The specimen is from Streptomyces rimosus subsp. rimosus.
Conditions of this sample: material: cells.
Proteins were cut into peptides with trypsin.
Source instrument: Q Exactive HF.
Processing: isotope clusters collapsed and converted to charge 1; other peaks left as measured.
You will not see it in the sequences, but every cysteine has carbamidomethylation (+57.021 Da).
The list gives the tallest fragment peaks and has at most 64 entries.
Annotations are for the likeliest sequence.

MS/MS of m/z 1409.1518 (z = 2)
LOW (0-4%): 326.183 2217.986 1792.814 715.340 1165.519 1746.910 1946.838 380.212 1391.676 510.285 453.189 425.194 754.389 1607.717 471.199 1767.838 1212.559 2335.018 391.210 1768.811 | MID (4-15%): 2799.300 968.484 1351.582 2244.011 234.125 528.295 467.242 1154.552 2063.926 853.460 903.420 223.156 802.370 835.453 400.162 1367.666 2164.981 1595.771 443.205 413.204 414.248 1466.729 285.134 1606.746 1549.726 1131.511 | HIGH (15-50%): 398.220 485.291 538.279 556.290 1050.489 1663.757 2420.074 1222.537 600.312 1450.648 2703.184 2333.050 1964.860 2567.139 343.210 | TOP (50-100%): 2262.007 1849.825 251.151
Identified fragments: a(2) at 223.156; b(2) at 251.151; internal-HF at 285.134; y(3)-NH3 at 326.183; y(3) at 343.210; b(3)-H2O at 380.212; b(3) at 398.220; internal-PTVD at 413.204; y(4) at 414.248; internal-HFSA at 443.205; b(4)-H2O at 467.242; y(5) at 485.291; a(5) at 528.295; b(5)-H2O at 538.279; b(5) at 556.290; y(6) at 600.312; y(7) at 715.340; b(7) at 754.389; y(8) at 802.370; b(8)-H2O at 835.453; b(8) at 853.460; y(9) at 903.420; b(9) at 968.484; y(10) at 1050.489; y(23)++ at 1131.511; b(11) at 1154.552; y(11) at 1165.519; y(12) at 1222.537; y(13) at 1351.582; b(14) at 1367.666; y(14) at 1450.648; b(15) at 1466.729; y(15) at 1549.726; b(16) at 1595.771; y(16) at 1606.746; y(17) at 1663.757; b(18) at 1767.838; y(18) at 1792.814; y(19) at 1849.825; y(20)-H2O at 1946.838; y(20) at 1964.860; y(21) at 2063.926; y(22) at 2164.981; b(22) at 2217.986; y(23)-H2O at 2244.011; y(23) at 2262.007; b(23) at 2333.050; y(25) at 2420.074; y(26) at 2567.139
Plausible peptides:
* LHFSAPTVDGEGGVVEGDFTSDDAAPAR (prob. 0.99)
Elemental formula: C121H181N33O45; Error: +0.0 ppm; Matched intensity: 90%; Backbone bonds with an ion: 23 of 27; Organism: Streptomyces rimosus